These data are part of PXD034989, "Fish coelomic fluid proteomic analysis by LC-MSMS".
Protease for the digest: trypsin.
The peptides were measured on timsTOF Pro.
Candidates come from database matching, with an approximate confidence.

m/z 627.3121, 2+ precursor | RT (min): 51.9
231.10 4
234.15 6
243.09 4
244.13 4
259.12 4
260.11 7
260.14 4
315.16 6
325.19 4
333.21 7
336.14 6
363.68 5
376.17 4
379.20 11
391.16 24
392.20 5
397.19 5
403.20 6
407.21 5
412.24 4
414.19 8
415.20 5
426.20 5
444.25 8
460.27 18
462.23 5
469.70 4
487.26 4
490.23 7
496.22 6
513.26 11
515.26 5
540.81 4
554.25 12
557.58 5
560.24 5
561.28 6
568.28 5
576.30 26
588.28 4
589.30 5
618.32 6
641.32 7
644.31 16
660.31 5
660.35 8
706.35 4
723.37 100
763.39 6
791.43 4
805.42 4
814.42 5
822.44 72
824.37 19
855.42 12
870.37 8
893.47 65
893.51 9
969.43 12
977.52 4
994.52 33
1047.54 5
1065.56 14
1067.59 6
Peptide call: GMATAVFDQVSK
Reliability: high
Mods: none | Calculated mass: 1252.6122 Da | Backbone bonds with an ion: 8 of 11
Fragment assignments:
y2: 234.15
internal ATA: 244.13
b3: 260.11
y3: 333.21
internal FDQ: 391.16
b5-H2O: 414.19
y4-NH3: 444.25
internal VFDQ: 490.23
b6-H2O: 513.26
y5: 576.30
p-H2O 2+: 618.32
b7-H2O: 660.31
y6-NH3: 706.35
y6: 723.37
y7-NH3: 805.42
y7: 822.44
y8: 893.47
y9: 994.52
y10-H2O: 1047.54
y10: 1065.56